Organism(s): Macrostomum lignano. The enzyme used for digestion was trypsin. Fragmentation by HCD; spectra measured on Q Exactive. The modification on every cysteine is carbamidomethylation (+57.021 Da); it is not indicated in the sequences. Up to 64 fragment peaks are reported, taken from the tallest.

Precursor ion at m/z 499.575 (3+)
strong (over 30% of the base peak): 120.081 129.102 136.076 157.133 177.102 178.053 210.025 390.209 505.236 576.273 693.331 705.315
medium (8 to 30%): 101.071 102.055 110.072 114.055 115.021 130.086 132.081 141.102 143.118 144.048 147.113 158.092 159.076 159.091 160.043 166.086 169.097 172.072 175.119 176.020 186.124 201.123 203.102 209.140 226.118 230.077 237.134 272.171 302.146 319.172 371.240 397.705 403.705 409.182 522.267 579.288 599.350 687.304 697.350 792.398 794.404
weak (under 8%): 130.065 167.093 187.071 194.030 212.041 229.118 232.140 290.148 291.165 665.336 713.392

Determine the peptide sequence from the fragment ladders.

The neutral mass is 1495.703 Da for the 3+ precursor at m/z 499.575.

From the C-terminus, the y series, with water plus one proton (19.018) as its origin:
y1 175.119: +156.101 = R
y2 232.140: +57.021 = G
y3 319.172: +87.032 = S
y4 390.209: +71.037 = A
y5 505.236: +115.027 = D
y6 576.273: +71.037 = A
y7 705.315: +129.042 = E
Delta mass, final y ion to intact peptide (MH+): 791.40 = an unresolved gap

b ladder, read from the N-terminal end, beginning with a proton (1.007):
b2 237.134: +236.127 = perhaps H + V (order unknown)
b4 409.182: +172.048 = perhaps D + G (order unknown)
b5 522.267: +113.085 = L/I
b6 579.288: +57.021 = G
b7 693.331: +114.043 = N
b8 792.398: +99.067 = V

These steps get as far as (236.127 Da)(172.048 Da)LGNVEADASGR, leaving the gaps open. Leu and Ile weigh the same, so both are written L.

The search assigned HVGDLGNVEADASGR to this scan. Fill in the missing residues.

The gap of 236.127 is HV, calculated 236.127.
The gap of 172.048 is GD, calculated 172.048.
Peptide mass: 1495.702 Da (calculated).

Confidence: very strong
Identified fragments:
m/z 175.119: y1+
m/z 232.140: y2+
m/z 319.172: y3+
m/z 390.209: y4+
m/z 505.236: y5+
m/z 576.273: y6+
m/z 705.315: y7+
m/z 237.134: b2+
m/z 409.182: b4+
m/z 522.267: b5+
m/z 579.288: b6+
m/z 290.148: b6++
m/z 693.331: b7+
m/z 792.398: b8+
m/z 158.092: y1-NH3+
m/z 302.146: y3-NH3+
m/z 687.304: y7-H2O+
m/z 209.140: a2+
m/z 665.336: a7+
m/z 102.055: imm. E
m/z 110.072: imm. H